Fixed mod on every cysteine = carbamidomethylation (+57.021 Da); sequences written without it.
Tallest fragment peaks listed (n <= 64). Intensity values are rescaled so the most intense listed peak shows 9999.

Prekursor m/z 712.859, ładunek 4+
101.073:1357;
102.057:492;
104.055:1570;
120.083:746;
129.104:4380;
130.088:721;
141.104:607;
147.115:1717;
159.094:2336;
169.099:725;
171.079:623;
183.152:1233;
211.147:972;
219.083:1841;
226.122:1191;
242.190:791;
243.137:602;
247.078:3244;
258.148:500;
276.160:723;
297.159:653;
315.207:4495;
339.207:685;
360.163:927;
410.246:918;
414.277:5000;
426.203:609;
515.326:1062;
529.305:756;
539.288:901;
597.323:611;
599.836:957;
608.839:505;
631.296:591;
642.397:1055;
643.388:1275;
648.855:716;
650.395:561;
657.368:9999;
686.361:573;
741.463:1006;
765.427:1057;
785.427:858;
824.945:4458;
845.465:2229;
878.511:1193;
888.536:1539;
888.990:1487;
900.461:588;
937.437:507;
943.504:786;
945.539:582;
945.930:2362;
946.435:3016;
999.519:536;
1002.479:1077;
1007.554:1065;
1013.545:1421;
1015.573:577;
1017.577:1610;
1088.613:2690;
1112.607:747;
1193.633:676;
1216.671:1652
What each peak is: 147.115 y1; 414.277 y4; 515.326 y5; 643.388 y6; 845.465 y8; 1015.573 y10; 169.099 b2; 945.930 b19++; 1002.479 b20++; 129.104 y1-H2O; 130.088 y1-NH3; 242.190 y2-H2O; 141.104 a2; 101.073 Q immonium; 102.057 E immonium; 104.055 M immonium; 120.083 F immonium; 946.435 b19++ M+1
Top candidate: APFGGGVHTPEMHADSLEGLMAQTPGLK, strong, 90%
Theoretical neutral mass: 2847.3684 Da | Share of listed intensity explained: 32% | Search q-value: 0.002 | Protein match: Alpha-ketoacid dehydrogenase subunit beta (pdhB, A0A1D2LSI4) | Location: 117-144 | Species: Brochothrix thermosphacta | Observed mass: 2847.407 Da | Residues whose order the peaks leave open: A1-P2, F3-E18, M21-A22, P25-L27

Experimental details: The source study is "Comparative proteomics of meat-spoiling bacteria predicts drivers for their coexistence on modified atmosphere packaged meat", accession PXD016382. Recorded for this sample: material: bacterial cells; medium: meat simulation medium; time: exponential growth phase. Peptides were produced with trypsin as the protease. Data were collected with HCD fragmentation on Q Exactive HF-X.